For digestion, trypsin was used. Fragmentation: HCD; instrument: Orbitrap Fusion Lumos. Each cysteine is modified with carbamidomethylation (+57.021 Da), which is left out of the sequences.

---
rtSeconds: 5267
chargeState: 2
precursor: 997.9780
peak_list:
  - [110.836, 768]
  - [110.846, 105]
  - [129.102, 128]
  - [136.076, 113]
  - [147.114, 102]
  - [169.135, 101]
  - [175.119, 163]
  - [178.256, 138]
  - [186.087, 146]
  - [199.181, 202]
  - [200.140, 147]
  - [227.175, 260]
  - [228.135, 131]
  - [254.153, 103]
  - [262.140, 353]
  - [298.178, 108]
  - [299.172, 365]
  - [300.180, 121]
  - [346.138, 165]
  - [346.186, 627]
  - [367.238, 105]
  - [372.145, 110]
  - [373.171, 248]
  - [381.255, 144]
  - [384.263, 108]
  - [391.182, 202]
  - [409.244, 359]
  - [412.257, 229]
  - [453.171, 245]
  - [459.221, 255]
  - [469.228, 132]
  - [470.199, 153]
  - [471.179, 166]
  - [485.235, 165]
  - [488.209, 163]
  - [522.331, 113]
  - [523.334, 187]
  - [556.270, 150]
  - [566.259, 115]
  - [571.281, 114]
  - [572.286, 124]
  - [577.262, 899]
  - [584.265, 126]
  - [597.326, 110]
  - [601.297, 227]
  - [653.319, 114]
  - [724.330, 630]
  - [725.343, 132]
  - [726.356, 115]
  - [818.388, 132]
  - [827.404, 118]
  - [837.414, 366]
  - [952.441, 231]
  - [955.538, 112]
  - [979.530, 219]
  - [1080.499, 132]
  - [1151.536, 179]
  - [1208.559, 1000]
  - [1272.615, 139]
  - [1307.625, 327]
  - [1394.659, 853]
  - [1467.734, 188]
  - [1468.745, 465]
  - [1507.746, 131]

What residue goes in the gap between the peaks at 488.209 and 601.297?
The separation is 113.088, consistent with leucine or isoleucine (L/I) at residue mass 113.084.

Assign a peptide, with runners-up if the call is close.
AASGSNISVGAQDLFWEDK, probability 99%

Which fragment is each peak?
y1-H2O (129.102) | y1 (147.114) | internal NI-CO (200.140) | internal NI (228.135) | y2 (262.140) | internal SGSN (346.138) | y3-H2O (373.171) | y3 (391.182) | b6-H2O (470.199) | b6-NH3 (471.179) | b6 (488.209) | y4 (577.262) | b7-NH3 (584.265) | b7 (601.297) | y5 (724.330) | y6 (837.414) | y7 (952.441) | y8 (1080.499) | y9 (1151.536) | y10 (1208.559) | y11 (1307.625) | y12 (1394.659) | y13 (1507.746)